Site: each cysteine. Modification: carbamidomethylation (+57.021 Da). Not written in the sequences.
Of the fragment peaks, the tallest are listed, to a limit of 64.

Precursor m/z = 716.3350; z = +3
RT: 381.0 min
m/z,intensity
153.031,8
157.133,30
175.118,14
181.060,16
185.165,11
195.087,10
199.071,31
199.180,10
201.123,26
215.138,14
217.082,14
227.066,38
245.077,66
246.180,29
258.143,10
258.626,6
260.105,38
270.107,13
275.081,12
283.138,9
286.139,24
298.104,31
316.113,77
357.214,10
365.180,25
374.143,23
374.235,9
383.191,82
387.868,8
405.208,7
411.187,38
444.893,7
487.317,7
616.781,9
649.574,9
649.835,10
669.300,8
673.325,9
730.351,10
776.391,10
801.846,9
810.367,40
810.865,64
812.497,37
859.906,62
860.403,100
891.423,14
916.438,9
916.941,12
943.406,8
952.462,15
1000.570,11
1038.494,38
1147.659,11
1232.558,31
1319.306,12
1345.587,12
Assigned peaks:
- y2, 246.18
- y3, 374.24
- y4, 487.32
- y6, 776.39
- y7, 891.42
- y8, 1038.49
- y10, 1232.56
- y10^2, 616.78
- y11^2, 673.33
- y12^2, 730.35
- y13^2, 810.37
- y14^2, 859.91
- y15^2, 916.44
- b2, 245.08
- b3, 316.11
- y3-17, 357.21
- y13-17^2, 801.85
- b2-18, 227.07
- b3-18, 298.10
- b4-18, 411.19
- a2, 217.08
- int(GH), 195.09
- int(VC), 260.11
- int(CN), 275.08
- y13^2+i, 810.87
- y14^2+i, 860.40
- y15^2+i, 916.94
Plausible peptides: {"EDAIVCNIGHFDCELQVK": 0.99}
Molecular formula: C91H143N25O31S2 | Monoisotopic mass: 2145.9823 Da | Mass error: +0.4 ppm | Backbone bonds with an ion: 13 of 17 | From protein: Adenosylhomocysteinase (TRIADDRAFT_63278, B3RVD8) | Protein positions: 293-310 | Measured neutral mass: 2145.983 Da | Order not fixed by the main ion series: E1-D2, G9-H10, C13-E14, V17-K18

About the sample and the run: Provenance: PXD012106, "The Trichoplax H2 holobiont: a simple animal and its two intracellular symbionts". Species sampled: Trichoplax sp. H2. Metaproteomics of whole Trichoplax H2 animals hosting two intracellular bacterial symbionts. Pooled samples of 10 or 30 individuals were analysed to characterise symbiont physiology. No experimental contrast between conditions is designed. Recorded for this sample: material: whole animals. enzyme=trypsin. Note that the data were acquired on Q Exactive with HCD fragmentation.